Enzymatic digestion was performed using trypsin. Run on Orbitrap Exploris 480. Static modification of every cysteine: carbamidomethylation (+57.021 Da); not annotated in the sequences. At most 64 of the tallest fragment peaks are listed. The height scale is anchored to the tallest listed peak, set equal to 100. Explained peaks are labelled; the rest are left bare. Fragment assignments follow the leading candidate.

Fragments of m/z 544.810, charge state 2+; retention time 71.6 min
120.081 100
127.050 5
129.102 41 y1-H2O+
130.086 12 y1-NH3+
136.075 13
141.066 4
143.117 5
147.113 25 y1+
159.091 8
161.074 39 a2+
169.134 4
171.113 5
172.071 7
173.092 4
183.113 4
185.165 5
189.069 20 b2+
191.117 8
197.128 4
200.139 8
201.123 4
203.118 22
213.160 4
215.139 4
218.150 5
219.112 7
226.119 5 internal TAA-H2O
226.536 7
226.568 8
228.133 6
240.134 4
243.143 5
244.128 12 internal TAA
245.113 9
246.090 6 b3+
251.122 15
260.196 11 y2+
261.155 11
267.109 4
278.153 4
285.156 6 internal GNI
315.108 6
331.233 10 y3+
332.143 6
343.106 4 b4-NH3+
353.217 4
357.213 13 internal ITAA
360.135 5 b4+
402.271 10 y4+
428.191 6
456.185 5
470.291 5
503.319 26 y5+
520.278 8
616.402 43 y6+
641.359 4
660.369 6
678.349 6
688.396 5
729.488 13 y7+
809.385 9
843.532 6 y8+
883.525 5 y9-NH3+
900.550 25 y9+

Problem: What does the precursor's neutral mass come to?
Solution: The value is 1087.605 Da, the product of (m/z − 1.00728) and 2.

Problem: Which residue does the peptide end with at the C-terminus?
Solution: It is lysine (K).

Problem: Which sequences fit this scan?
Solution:
1. GMGNIITAALK	0.99

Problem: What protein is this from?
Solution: ABC-type dipeptide transport system, periplasmic component (Ferpe_1837, H9UEE5), residues 417 to 427.